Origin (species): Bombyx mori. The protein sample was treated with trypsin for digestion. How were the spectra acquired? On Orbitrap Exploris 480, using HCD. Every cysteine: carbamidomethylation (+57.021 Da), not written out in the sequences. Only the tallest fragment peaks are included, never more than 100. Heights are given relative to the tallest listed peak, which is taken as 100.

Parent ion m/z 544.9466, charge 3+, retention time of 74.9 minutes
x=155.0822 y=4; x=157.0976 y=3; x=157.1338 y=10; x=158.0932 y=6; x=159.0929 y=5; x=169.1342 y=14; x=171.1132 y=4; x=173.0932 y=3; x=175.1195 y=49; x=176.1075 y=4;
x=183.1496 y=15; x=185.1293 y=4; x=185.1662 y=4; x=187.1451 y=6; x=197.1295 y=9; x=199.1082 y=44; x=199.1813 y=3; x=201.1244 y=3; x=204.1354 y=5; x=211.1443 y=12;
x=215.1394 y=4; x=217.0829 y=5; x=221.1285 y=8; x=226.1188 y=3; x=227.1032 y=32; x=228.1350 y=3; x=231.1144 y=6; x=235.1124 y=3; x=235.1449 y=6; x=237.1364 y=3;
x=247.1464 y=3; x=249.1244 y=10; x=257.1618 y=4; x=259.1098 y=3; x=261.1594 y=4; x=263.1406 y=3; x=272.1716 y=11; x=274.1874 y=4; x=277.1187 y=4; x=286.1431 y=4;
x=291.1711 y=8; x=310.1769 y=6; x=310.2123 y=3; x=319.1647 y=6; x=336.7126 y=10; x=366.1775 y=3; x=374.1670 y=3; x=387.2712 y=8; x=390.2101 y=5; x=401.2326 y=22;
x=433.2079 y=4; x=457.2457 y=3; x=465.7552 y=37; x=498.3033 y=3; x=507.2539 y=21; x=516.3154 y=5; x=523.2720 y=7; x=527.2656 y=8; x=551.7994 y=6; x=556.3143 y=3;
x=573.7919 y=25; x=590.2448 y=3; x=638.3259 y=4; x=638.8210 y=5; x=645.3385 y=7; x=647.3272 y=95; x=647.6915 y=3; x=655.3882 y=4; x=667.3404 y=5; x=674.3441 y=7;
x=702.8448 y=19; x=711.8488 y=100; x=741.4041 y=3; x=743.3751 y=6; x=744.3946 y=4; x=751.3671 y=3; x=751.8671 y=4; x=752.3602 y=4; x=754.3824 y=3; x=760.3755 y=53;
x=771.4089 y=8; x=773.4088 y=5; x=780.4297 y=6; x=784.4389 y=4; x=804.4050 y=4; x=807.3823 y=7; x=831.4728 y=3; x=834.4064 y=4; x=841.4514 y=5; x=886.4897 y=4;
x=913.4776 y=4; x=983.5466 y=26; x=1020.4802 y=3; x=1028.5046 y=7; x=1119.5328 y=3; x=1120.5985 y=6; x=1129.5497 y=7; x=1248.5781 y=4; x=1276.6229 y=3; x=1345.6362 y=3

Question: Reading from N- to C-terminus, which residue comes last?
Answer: Arginine, written R.

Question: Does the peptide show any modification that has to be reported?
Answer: Modifications to report: none.

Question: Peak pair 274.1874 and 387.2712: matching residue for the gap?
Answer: Gap: 113.0838 | Match: leucine or isoleucine (L/I) | Residue mass: 113.0841

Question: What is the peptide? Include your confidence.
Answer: IPEFTDEERELVR, 0.99

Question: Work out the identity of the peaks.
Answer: 711.8488 y11^2, 647.3272 y10^2, 760.3755 y12^2, 175.1195 y1, 199.1082 int. PE-CO, 465.7552 y7^2, 227.1032 int. PE, 573.7919 y9^2, 401.2326 y6^2, 507.2539 y12^3, 702.8448 y11-H2O^2, 183.1496 a2, 211.1443 b2, 336.7126 y5^2, 249.1244 int. FT, 221.1285 int. FT-CO, 387.2712 y3, 1129.5497 y9-NH3, 1028.5046 y8-NH3, 523.2720 y8^2, 158.0932 y1-NH3, 231.1144 int. FT-H2O, 516.3154 y4, 217.0829 int. TD, 274.1874 y2, 257.1618 y2-NH3, 638.3259 y10-H2O^2, 913.4776 y7-NH3, 784.4389 y6-NH3, 751.8671 y12-NH3^2, 277.1187 int. EF, 655.3882 y5-NH3, 457.2457 y7-NH3^2, 590.2448 int. PEFTD, 259.1098 int. EF-H2O, 498.3033 y4-H2O, 751.3671 y12-H2O^2, 1276.6229 y10-NH3
Likely interfering peptide: KYVATLGVEVHPLVFHTNR, 4+, precursor 545.80. Ions: 390.2101 y3, 773.4088 y6, 886.4897 y7, 983.5466 y8, 1120.5985 y9